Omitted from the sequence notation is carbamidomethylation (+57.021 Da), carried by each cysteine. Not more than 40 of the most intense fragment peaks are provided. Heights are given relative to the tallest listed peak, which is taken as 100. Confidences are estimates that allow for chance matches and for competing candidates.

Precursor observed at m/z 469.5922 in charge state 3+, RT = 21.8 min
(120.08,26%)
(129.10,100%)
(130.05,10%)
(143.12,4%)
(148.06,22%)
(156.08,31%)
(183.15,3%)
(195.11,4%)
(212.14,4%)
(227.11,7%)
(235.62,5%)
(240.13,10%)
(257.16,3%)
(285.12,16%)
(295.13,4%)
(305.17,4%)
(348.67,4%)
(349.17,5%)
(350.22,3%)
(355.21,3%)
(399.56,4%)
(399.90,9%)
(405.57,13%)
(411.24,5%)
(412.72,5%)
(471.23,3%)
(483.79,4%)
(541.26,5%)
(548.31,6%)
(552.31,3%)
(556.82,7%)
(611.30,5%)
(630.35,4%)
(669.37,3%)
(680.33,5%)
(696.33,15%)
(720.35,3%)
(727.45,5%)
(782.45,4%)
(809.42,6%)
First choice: KVKANSVKQEFE
Assignment confidence: 90%
Runners-up: none
Elemental formula: C62H103N17O20
Theoretical neutral mass: 1405.7565 Da
Bond coverage: 3 of 11
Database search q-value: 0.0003
Measured neutral mass: 1405.755 Da
Labelled peaks: F immonium at 120.08, y1-H2O at 130.05, y1 at 148.06, y2 at 295.13, b9-NH3 2+ at 483.79, b10-NH3 2+ at 548.31, b10 2+ at 556.82, b11 2+ at 630.35, y5 at 680.33, b7 at 727.45

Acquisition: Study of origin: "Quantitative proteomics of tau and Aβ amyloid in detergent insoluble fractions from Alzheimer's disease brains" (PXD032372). The sample was prepared from Homo sapiens. Enzyme used for proteolysis: Lys-N. Precursors were fragmented using HCD; instrument: Orbitrap Eclipse.